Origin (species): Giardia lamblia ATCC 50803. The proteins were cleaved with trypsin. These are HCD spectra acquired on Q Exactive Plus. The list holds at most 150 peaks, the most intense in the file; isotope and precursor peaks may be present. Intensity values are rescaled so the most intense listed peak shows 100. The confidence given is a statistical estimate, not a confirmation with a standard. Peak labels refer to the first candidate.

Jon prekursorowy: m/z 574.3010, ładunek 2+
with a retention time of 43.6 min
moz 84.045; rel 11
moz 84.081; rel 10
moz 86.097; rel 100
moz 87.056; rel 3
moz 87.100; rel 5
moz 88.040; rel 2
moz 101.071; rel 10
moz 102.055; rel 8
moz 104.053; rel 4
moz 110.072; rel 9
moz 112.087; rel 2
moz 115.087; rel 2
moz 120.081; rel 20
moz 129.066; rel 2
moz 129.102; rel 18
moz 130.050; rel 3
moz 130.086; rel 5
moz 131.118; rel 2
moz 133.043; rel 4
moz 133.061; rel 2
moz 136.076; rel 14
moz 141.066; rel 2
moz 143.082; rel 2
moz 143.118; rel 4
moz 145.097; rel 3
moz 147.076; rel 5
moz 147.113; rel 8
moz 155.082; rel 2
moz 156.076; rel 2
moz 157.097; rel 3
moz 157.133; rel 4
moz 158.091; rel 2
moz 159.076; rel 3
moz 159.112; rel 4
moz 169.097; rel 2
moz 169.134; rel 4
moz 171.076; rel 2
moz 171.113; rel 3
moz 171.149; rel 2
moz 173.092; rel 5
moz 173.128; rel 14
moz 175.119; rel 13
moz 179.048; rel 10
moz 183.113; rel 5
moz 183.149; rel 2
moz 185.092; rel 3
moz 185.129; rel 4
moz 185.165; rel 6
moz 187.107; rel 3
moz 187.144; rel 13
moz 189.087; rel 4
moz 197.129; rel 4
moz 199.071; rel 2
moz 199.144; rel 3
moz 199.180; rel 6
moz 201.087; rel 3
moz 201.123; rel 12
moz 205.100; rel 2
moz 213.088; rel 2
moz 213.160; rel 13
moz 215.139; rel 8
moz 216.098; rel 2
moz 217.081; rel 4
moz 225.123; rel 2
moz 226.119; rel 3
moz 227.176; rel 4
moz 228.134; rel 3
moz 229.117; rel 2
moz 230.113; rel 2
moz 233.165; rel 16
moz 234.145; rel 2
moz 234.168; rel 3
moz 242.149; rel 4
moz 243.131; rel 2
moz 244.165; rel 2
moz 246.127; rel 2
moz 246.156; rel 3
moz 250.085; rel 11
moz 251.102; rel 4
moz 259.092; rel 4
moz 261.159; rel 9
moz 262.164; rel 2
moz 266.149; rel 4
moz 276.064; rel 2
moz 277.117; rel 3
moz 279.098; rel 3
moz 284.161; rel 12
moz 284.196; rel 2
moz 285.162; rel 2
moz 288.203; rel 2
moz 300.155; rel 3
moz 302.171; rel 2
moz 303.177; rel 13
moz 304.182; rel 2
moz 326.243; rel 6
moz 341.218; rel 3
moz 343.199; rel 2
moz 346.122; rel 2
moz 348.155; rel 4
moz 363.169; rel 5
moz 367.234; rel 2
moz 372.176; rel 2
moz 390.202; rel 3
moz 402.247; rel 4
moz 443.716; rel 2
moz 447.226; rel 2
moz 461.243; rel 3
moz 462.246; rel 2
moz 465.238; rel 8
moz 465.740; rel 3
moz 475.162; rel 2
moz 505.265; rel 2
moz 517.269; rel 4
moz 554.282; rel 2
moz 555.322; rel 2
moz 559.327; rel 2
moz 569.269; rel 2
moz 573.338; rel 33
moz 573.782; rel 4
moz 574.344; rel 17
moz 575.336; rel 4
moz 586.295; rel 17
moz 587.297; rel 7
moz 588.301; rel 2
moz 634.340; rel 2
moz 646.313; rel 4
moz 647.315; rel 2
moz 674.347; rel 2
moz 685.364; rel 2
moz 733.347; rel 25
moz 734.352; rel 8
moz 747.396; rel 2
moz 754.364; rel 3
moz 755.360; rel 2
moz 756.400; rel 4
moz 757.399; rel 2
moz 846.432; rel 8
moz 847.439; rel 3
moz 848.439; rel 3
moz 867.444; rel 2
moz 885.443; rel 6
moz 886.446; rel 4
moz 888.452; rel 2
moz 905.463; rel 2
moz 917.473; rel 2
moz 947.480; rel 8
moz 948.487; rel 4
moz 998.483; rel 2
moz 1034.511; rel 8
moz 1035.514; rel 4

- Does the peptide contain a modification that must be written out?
  No, nothing to report.

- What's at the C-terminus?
  R, that is, arginine.

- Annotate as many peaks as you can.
  y1 +R	175.119
y2 +L	288.203
y3 +N	402.247
y4 +D	517.269
y5 +E	646.313
y6 +S	733.347
y7 +L	846.432
y8 +T	947.480
y9 +S	1034.511
b2 +IS	201.123
b3 +T	302.171
y1-NH3	158.091
y8-H2O++	465.238
b2-H2O	183.113
b3-H2O	284.161
a2	173.128
imm(E-H2O)	84.045
imm(L/I)	86.097
imm(N)	87.056
imm(D)	88.040
imm(E)	102.055
imm(R-NH3)	112.087
imm(L/I) M+1	87.100
b3-H2O M+1	285.162
y8-H2O++ M+1	465.740
y5 M+1	647.315
y6 M+1	734.352
y7 M+1	847.439
y7 M+2	848.439
y8 M+1	948.487
y9 M+1	1035.514

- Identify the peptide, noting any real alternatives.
  ISTLSEDNLR
Estimated confidence: 99%